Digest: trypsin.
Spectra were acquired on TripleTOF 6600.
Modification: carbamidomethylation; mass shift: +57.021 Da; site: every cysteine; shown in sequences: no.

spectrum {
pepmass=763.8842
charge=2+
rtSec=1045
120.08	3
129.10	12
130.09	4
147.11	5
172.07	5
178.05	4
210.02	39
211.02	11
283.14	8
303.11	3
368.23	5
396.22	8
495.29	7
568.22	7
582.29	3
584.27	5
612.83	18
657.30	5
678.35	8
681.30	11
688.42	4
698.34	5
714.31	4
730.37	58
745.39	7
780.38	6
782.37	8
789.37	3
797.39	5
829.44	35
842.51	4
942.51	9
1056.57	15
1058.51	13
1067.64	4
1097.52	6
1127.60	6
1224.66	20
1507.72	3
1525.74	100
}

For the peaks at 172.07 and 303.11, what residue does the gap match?
gap=131.04; residue=methionine (M); residue mass=131.04

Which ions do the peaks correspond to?
147.11 is y1; 730.37 is y7; 829.44 is y8; 942.51 is y9; 1056.57 is y10; 1127.60 is y11; 1224.66 is y12; 612.83 is y12++; 678.35 is y13++; 172.07 is b2; 303.11 is b3; 698.34 is b7; 797.39 is b8; 129.10 is y1-H2O; 130.09 is y1-NH3; 568.22 is b6-NH3; 681.30 is b7-NH3; 780.38 is b8-NH3; 283.14 is PAN internal; 396.22 is PANI internal; 495.29 is PANIV internal; 584.27 is PADQAT internal

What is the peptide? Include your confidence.
GNMPANIVPADQATK (99%)

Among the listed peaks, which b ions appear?
b2, b3, b7 and b8.

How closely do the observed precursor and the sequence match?
The calculated value is m/z 763.8852, and the resulting error is -1.3 ppm.

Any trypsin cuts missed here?
It has none.